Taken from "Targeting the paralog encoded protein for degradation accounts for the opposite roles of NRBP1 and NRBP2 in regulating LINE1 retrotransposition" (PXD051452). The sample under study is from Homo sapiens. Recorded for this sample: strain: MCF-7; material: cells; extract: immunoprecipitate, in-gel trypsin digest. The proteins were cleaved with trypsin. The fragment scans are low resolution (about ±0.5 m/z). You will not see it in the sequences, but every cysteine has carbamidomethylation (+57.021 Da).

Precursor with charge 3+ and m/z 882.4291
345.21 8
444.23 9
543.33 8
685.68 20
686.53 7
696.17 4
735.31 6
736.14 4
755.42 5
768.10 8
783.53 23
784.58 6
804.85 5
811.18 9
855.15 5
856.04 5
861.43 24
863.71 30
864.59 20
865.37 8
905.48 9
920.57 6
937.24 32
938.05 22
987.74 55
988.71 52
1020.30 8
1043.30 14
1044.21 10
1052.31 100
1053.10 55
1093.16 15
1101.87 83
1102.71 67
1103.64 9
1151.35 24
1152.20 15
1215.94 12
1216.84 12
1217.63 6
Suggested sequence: SQEVVETM[Oxidation]CPVPAAATSNVHM[Oxidation]VKK, probability 90%
Chemical formula: C110H185N31O38S3
Theoretical neutral mass: 2644.2659 Da
Explained intensity: 51%
Residues whose order the peaks leave open: S1-Q2, P10-V11, P12-K24
Peak identities:
- 685.68: y13++
- 783.53: y15++
- 863.71: y16++
- 937.24: y17++
- 987.74: y18++
- 1052.31: y19++
- 1101.87: y20++
- 1151.35: y21++
- 768.10: y21+++
- 1215.94: y22++
- 345.21: b3
- 444.23: b4
- 543.33: b5
- 920.57: b8
- 755.42: b7-H2O